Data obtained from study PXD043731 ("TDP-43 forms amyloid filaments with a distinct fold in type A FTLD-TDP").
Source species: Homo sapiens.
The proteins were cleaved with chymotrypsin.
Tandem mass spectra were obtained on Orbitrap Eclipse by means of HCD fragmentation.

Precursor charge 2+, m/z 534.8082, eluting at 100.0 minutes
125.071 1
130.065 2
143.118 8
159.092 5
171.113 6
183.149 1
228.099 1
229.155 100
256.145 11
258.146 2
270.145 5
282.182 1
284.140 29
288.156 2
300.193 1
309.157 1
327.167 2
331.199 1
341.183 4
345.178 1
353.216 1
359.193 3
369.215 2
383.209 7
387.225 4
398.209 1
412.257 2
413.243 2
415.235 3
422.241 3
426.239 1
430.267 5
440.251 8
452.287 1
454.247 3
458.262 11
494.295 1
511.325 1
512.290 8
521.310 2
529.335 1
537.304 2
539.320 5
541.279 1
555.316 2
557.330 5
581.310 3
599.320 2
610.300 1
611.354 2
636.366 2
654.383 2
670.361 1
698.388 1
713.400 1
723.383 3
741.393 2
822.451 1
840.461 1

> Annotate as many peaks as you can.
[(229.16, "y2"), (415.24, "y3"), (512.29, "y4"), (611.35, "y5"), (171.11, "b2"), (258.15, "b3"), (345.18, "b4"), (458.26, "b5"), (557.33, "b6"), (654.38, "b7"), (840.46, "b8"), (327.17, "b4-18"), (440.25, "b5-18"), (539.32, "b6-18"), (822.45, "b8-18"), (143.12, "a2"), (430.27, "a5"), (529.34, "a6"), (256.15, "internal PW-28"), (270.15, "internal SSL-18"), (282.18, "internal SLV-18"), (284.14, "internal PW"), (288.16, "internal SSL"), (300.19, "internal SLV"), (359.19, "internal ASSL"), (383.21, "internal VPW"), (387.23, "internal SSLV"), (159.09, "W immonium")]

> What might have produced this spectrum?
- VASSLVPWPL: very high

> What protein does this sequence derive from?
Myelin and lymphocyte protein (MAL, P21145), residues 41 to 50.

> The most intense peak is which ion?
The ion y2 accounts for m/z 229.155: the last 2 residues (PL), charge 1+.

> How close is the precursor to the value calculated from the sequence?
Calculated m/z: 534.8080; error: +0.3 ppm.

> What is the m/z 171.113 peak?
The peak at m/z 171.113 comes from b2, that is, the first 2 residues (VA), charge 1+.